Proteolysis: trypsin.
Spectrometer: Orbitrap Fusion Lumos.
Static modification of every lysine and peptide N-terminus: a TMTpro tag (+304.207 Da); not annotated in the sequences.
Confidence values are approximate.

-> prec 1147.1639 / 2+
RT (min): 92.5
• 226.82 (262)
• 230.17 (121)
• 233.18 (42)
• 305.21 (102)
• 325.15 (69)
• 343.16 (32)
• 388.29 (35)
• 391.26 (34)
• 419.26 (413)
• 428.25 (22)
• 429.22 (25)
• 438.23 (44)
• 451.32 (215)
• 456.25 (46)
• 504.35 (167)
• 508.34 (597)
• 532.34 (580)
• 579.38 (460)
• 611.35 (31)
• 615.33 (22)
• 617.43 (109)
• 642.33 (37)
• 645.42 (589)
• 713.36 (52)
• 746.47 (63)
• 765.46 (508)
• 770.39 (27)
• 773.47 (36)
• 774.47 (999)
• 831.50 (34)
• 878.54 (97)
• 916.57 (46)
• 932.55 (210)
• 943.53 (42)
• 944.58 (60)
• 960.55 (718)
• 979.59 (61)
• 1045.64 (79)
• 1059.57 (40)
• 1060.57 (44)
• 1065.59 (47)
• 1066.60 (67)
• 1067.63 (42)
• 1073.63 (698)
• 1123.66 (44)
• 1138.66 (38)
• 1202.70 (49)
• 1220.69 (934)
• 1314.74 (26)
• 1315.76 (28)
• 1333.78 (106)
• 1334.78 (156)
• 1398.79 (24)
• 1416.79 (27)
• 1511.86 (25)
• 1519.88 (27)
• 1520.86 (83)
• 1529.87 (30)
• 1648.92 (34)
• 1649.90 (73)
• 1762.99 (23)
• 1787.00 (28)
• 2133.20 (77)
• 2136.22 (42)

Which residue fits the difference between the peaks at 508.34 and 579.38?
Gap 71.04: alanine (A), residue mass 71.04.

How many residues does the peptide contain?
The peptide is 15 residues long.

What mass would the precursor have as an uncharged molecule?
From (m/z − 1.00728) × 2 we get 2292.313 Da.

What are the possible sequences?
NLIEWLPGSTIWAGK (99%)

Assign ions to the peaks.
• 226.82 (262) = ?
• 230.17 (121) = ?
• 233.18 (42) = ?
• 305.21 (102) = tag ion
• 325.15 (69) = ?
• 343.16 (32) = int PGST
• 388.29 (35) = ?
• 391.26 (34) = a1
• 419.26 (413) = b1
• 428.25 (22) = ?
• 429.22 (25) = int IEW
• 438.23 (44) = ?
• 451.32 (215) = y1
• 456.25 (46) = int PGSTI
• 504.35 (167) = a2
• 508.34 (597) = y2
• 532.34 (580) = b2
• 579.38 (460) = y3
• 611.35 (31) = ?
• 615.33 (22) = ?
• 617.43 (109) = a3
• 642.33 (37) = int PGSTIW
• 645.42 (589) = b3
• 713.36 (52) = ?
• 746.47 (63) = a4
• 765.46 (508) = y4
• 770.39 (27) = ?
• 773.47 (36) = ?
• 774.47 (999) = b4
• 831.50 (34) = ?
• 878.54 (97) = y5
• 916.57 (46) = ?
• 932.55 (210) = a5
• 943.53 (42) = ?
• 944.58 (60) = ?
• 960.55 (718) = b5
• 979.59 (61) = y6
• 1045.64 (79) = a6
• 1059.57 (40) = ?
• 1060.57 (44) = ?
• 1065.59 (47) = ?
• 1066.60 (67) = ?
• 1067.63 (42) = ?
• 1073.63 (698) = b6
• 1123.66 (44) = ?
• 1138.66 (38) = ?
• 1202.70 (49) = ?
• 1220.69 (934) = y9
• 1314.74 (26) = b9
• 1315.76 (28) = ?
• 1333.78 (106) = y10
• 1334.78 (156) = y10 iso1
• 1398.79 (24) = ?
• 1416.79 (27) = ?
• 1511.86 (25) = ?
• 1519.88 (27) = ?
• 1520.86 (83) = ?
• 1529.87 (30) = ?
• 1648.92 (34) = ?
• 1649.90 (73) = ?
• 1762.99 (23) = ?
• 1787.00 (28) = ?
• 2133.20 (77) = ?
• 2136.22 (42) = ?

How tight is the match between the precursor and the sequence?
Taking 1147.1636 as the calculated m/z, the error equals +0.2 ppm.

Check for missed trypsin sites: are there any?
There are none.